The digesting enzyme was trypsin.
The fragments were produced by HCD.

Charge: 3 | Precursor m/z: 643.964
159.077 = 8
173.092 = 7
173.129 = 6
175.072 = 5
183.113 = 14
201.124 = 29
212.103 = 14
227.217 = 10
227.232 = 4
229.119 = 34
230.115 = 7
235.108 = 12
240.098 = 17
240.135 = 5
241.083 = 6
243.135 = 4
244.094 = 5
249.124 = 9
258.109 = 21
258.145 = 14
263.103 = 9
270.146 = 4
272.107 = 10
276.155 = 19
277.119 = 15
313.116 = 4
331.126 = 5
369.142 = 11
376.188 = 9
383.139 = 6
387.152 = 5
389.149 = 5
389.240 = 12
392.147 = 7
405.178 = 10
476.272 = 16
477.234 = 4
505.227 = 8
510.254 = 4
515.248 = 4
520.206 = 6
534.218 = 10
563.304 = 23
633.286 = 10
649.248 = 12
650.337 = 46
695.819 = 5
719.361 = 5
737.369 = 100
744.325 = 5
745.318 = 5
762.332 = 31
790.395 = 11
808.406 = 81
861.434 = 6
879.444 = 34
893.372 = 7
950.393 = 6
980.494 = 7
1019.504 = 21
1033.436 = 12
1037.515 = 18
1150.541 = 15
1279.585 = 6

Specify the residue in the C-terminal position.
K (lysine).

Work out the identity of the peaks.
ion	m/z
internal-GT	159.08
internal-TA	173.09
internal-SS	175.07
a2	201.12
internal-GTA-H2O	212.10
b2	229.12
internal-GTA	230.12
internal-DF-CO	235.11
internal-EQ-H2O	240.10
internal-LE	243.14
internal-FE-CO	249.12
internal-EQ	258.11
y2-H2O	258.15
internal-DF	263.10
y2	276.16
internal-FE	277.12
internal-EQE-H2O	369.14
b3	376.19
internal-EQE	387.15
internal-QEM	389.15
y3	389.24
internal-DFE	392.15
internal-FEQ	405.18
y4	476.27
a4	477.23
b4	505.23
y11-H2O^2+	510.25
internal-DFEQ	520.21
internal-FEQE	534.22
y5	563.30
b5	633.29
y6	650.34
y7-H2O	719.36
y7	737.37
b6-H2O	744.33
b6	762.33
y8-H2O	790.40
y8	808.41
y9-H2O	861.43
y9	879.44
b7	893.37
b8	950.39
y10	980.49
y11-H2O	1019.50
b9-H2O	1033.44
y11	1037.52
y12-H2O	1150.54
y13-H2O	1279.59

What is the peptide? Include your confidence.
#1 LDFEQEMGTAASSSSLEK (prob. 99%)

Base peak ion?
The signal at m/z 737.369 is annotated y7: the last 7 residues (SSSSLEK), charge 1+.